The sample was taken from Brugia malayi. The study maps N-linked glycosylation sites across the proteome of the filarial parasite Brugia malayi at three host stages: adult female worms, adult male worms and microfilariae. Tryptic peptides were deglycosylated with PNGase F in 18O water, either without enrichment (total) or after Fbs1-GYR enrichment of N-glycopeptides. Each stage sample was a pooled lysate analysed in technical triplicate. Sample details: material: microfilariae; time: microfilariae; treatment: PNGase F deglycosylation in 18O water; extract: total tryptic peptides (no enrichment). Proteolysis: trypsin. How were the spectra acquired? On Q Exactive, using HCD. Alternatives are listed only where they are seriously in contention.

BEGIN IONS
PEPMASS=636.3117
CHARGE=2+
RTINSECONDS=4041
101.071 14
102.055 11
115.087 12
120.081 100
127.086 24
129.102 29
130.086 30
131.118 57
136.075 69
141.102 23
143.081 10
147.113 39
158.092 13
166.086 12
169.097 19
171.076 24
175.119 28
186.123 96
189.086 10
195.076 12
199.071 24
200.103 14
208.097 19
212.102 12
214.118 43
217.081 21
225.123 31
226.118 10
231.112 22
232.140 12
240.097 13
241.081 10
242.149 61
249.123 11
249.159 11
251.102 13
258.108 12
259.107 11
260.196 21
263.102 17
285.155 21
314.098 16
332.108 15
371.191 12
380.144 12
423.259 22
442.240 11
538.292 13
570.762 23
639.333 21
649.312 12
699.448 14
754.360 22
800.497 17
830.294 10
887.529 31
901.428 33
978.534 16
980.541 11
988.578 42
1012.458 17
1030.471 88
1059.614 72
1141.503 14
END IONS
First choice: IQEFDTDYLK
How sure: 0.99
Mods: none | Calculated mass: 1270.6081 Da | Error: +0.6 ppm | Intensity explained: 44% | Bonds covered: 7 of 9 | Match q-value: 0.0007 | From protein: Eukaryotic translation initiation factor 3 subunit I (Bm1_48300, A8QBF3) | Taxon: Brugia malayi | Measured neutral mass: 1270.609 Da | Residues whose order the peaks leave open: I1-Q2, T6-D7
Annotated peaks: 101.071 -> imm(Q), 102.055 -> imm(E), 120.081 -> imm(F), 129.102 -> y1-18, 130.086 -> y1-17, 136.075 -> imm(Y), 147.113 -> y1, 225.123 -> b2-17, 242.149 -> b2, 260.196 -> y2, 314.098 -> internal-DTD-18, 332.108 -> internal-DTD, 371.191 -> b3, 380.144 -> internal-TDY, 423.259 -> y3, 570.762 -> y9-18^2, 639.333 -> y5, 754.360 -> y6, 901.428 -> y7, 1012.458 -> y8-18, 1030.471 -> y8, 1141.503 -> y9-17
Looks chimeric with: NVATSTAQLVLR [z=2] - 175.119 -> y1, 214.118 -> b2, 285.155 -> b3, 699.448 -> y6, 800.497 -> y7, 887.529 -> y8, 988.578 -> y9, 1059.614 -> y10